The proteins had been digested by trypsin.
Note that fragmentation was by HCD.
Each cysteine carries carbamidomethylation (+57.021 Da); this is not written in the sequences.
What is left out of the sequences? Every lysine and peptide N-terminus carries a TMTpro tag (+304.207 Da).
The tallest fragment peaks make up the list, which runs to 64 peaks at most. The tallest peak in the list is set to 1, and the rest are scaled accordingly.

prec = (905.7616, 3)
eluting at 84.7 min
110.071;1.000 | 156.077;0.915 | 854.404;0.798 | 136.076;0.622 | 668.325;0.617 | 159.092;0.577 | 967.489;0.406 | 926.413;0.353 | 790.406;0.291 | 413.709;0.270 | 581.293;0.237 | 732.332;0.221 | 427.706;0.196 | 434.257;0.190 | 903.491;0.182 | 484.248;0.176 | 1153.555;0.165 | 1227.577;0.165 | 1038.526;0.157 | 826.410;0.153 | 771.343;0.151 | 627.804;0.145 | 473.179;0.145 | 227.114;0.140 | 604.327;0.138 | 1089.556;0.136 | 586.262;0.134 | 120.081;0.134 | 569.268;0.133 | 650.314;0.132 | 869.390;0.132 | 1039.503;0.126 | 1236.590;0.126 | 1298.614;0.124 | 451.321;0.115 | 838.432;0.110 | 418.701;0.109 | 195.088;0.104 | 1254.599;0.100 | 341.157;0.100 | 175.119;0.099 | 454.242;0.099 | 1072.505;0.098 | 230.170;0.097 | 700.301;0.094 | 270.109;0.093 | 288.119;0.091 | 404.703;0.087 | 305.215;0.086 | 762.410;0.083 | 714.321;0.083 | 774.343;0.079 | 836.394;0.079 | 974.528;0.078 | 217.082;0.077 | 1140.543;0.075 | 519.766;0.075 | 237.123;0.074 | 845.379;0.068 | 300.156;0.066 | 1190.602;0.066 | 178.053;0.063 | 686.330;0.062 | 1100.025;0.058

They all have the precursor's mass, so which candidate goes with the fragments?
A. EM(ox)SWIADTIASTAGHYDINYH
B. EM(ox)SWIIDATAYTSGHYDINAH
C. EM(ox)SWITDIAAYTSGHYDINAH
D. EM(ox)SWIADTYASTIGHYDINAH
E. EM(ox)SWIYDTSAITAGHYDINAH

D, sequence EM(ox)SWIADTYASTIGHYDINAH. b and y ions matched in the spectrum: 9 for A, 13 for B, 13 for C, 20 for D and 13 for E.

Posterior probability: 99%
Peak identities: y1 (156.077); y2 (227.114); y3 (341.157); y4 (454.242); y5 (569.268); y6 (732.332); y7 (869.390); y8 (926.413); y9 (1039.503); y10 (1140.543); y11 (1227.577); y12 (1298.614); b1 (434.257); b2 (581.293); b3 (668.325); b4 (854.404); b5 (967.489); b6 (1038.526); b7 (1153.555); b8 (1254.599); y6-H2O (714.321); b3-CH4SO (604.327); b3-H2O (650.314); b4-CH4SO (790.406); b4-H2O (836.394); b5-CH4SO (903.491); b6-CH4SO (974.528); b7-CH4SO (1089.556); b8-CH4SO (1190.602); b8-H2O (1236.590); a4 (826.410); internal GH (195.088); internal DT (217.082); internal ADT-H2O (270.109); internal ADT (288.119); internal IAD (300.156); internal GHYD (473.179); imm(H) (110.071); imm(Y) (136.076); imm(W) (159.092); cleaved tag (305.215)